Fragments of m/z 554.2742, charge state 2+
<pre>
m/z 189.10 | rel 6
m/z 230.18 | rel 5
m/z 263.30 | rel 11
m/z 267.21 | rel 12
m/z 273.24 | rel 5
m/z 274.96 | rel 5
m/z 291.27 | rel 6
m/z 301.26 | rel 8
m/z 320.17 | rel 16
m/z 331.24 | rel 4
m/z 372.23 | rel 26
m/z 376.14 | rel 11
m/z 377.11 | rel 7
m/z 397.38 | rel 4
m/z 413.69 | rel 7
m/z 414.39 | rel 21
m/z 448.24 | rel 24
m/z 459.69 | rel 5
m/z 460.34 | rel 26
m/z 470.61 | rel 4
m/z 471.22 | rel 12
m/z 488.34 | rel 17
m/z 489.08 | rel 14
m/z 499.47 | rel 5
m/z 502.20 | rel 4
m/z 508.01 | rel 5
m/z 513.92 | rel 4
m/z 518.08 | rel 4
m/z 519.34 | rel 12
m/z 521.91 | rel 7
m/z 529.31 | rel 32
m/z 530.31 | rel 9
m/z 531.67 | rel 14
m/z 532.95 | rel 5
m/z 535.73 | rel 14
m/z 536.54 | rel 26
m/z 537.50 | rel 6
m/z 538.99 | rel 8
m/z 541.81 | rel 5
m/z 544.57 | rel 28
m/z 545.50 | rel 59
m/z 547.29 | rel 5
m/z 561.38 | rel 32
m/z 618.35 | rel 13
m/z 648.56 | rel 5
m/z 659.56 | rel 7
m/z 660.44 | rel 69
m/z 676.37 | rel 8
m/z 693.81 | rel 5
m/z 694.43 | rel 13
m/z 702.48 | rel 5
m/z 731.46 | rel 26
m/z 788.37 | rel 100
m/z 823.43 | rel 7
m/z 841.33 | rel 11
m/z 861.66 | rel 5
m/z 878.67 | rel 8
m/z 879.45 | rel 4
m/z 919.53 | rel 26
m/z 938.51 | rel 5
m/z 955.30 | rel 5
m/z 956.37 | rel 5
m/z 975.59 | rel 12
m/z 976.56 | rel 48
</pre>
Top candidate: MGMGAVFFNK[Label:13C(6)] (prob. 99%)
Bond coverage: 8 of 9; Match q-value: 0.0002
Fragment ions: y2 +NK[Label:13C(6)] 267.21, y3 +F 414.39, y4 +F 561.38, y5 +V 660.44, y6 +A 731.46, y7 +G 788.37, y8 +M 919.53, y8++ 460.34, y9 +G 976.56, y9++ 489.08, b2 +MG 189.10, b3 +M 320.17, b5 +GA 448.24, b6 +V 547.29, b7 +F 694.43, b8 +F 841.33, b6-H2O 529.31, b7-H2O 676.37, b8-H2O 823.43, b9-NH3 938.51, a6 519.34, precursor-H2O++ 545.50, b6-H2O M+1 530.31

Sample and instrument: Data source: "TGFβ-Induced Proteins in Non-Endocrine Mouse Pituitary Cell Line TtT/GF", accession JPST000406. Taxon: Mus musculus. Sample details: strain: TtT/GF; material: cultured cells; silac mix: vehicle (light) and SB431542 TGFβ receptor I inhibitor (heavy); fraction: fraction 18. Digestion was done with trypsin. Acquired on LTQ Orbitrap. Fragment tolerance: 0.5 m/z.